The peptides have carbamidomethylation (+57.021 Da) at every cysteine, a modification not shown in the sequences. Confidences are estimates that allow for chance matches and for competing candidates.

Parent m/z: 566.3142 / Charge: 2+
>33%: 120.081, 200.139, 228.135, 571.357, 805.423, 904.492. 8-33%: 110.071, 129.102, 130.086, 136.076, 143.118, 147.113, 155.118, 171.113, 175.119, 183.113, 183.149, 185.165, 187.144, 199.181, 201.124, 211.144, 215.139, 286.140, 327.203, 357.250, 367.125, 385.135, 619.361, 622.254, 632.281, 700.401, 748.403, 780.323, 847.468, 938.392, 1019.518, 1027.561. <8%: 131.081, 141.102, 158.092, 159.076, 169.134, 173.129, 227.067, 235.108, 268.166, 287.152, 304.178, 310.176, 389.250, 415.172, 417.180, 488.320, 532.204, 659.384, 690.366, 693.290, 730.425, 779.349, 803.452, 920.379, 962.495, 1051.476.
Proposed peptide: NLVGEMVITR - 99%
PTMs: none; Explained intensity: 40%; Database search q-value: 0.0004; Taxon: Dehalobacter restrictus; Stretches of unproven order: N1-L2, I8-T9
Fragment ions: 175.119: y1 +R, 389.250: y3 +IT, 488.320: y4 +V, 619.361: y5 +M, 748.403: y6 +E, 805.423: y7 +G, 904.492: y8 +V, 228.135: b2 +NL, 327.203: b3 +V, 158.092: y1-NH3, 310.176: b3-NH3, 200.139: a2, 286.140: int VGE, 417.180: int VGEM

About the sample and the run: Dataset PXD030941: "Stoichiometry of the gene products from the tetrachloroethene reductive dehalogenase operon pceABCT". Species: Dehalobacter restrictus. Digestion: trypsin. Peptides were fragmented with HCD and the spectra were recorded on Orbitrap Exploris 480.